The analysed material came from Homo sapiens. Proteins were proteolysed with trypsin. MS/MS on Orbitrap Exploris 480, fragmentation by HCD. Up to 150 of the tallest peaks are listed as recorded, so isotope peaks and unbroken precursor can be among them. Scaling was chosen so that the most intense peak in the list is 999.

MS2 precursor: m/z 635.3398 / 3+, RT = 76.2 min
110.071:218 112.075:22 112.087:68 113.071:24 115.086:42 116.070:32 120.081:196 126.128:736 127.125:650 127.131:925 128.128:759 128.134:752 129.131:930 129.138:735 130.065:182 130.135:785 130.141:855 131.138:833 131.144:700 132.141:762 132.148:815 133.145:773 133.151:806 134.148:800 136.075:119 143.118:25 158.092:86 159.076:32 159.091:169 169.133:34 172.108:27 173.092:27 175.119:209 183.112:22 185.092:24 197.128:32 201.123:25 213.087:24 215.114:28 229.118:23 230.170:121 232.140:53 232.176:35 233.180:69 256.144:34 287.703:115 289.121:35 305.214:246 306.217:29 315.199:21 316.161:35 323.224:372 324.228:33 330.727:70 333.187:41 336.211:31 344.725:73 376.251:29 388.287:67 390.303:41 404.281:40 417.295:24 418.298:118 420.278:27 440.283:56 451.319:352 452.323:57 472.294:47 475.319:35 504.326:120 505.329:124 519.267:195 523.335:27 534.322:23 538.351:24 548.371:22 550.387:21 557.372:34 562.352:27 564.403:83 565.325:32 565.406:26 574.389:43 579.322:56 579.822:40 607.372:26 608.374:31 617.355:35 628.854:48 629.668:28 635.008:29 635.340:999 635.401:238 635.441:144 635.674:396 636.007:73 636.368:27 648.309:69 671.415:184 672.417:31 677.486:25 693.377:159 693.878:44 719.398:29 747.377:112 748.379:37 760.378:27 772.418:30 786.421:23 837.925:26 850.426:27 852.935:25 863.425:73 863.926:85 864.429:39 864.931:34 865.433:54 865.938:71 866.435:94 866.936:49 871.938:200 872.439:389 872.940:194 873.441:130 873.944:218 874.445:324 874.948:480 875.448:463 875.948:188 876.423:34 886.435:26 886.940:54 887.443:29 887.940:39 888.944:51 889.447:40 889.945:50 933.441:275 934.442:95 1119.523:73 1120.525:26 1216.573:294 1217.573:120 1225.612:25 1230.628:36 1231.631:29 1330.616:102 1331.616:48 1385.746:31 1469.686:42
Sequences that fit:
1) (+304.21)-IRNPWGEVEWTGR | near certain, 99%
Calculated mass: 1903.0025 Da
Precursor error: -2.6 ppm
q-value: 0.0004
From protein: Calpain-2 catalytic subunit (CAPN2, P17655)
Neutral mass: 1902.998 Da
Order taken from the database: none
Ions assigned:
635.340  precursor+++
129.131  reporter
127.131  reporter
130.141  reporter
131.138  reporter
132.148  reporter
133.151  reporter
134.148  reporter
130.135  reporter
133.145  reporter
132.141  reporter
128.128  reporter
128.134  reporter
126.128  reporter
129.138  reporter
131.144  reporter
127.125  reporter
635.674  precursor+++ isotope
1216.573  y10+
933.441  y8+
305.214  tag ion
175.119  y1+
519.267  y4+
671.415  b3-NH3+
159.091  imm W
693.377  b9++
1217.573  y10+ isotope
418.298  b1+
287.703  b2++
747.377  y6+
1330.616  y11+
934.442  y8+ isotope
158.092  y1-NH3+
344.725  b3++
636.007  precursor+++ 2nd isotope
1119.523  y9+
648.309  y5+
112.087  imm R-NH3
579.322  b7++
232.140  y2+
1331.616  y11+ isotope
628.854  b8++
693.878  b9++ isotope
1469.686  y12-NH3+
333.187  y3+
390.303  a1+
579.822  b7++ isotope
748.379  y6+ isotope
316.161  y3-NH3+
876.423  y7+
557.372  b2-NH3+
672.417  b3-NH3+ isotope
1385.746  b9+
336.211  b3-NH3++
306.217  tag ion isotope
215.114  y2-NH3+
629.668  precursor-NH3+++
1120.525  y9+ isotope
786.421  b10++